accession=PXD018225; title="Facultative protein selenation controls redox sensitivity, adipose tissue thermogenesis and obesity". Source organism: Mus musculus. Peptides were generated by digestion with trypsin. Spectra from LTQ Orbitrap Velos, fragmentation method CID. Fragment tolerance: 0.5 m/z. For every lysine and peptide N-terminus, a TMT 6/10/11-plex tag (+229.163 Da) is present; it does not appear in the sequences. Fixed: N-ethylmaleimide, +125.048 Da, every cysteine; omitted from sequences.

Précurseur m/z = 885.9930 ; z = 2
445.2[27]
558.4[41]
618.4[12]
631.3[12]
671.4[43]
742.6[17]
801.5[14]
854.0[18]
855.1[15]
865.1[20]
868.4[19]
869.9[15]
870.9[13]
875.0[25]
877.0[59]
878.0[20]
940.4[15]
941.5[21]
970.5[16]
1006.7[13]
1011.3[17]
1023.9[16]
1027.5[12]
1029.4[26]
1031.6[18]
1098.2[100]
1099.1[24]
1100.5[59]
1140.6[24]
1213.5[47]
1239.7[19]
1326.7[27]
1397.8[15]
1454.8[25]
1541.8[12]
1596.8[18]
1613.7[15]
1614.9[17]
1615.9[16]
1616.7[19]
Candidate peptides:
- SGALLACGIVNSGVR (99%)
Modified residues: only the fixed ones
Formula: C73[13C]4H132N21[15N]O23S
Precursor mass error: +3.0 ppm
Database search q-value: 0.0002
Species: Mus musculus
Measured neutral mass: 1769.971 Da
Peak assignments: 445.2 = b3, 558.4 = b4, 631.3 = y6, 671.4 = b5, 742.6 = b6, 801.5 = y8, 877.0 = precursor-H2O 2+, 970.5 = b7, 1027.5 = b8, 1029.4 = y9, 1100.5 = y10, 1140.6 = b9, 1213.5 = y11, 1239.7 = b10, 1326.7 = y12, 1397.8 = y13, 1454.8 = y14, 1596.8 = b14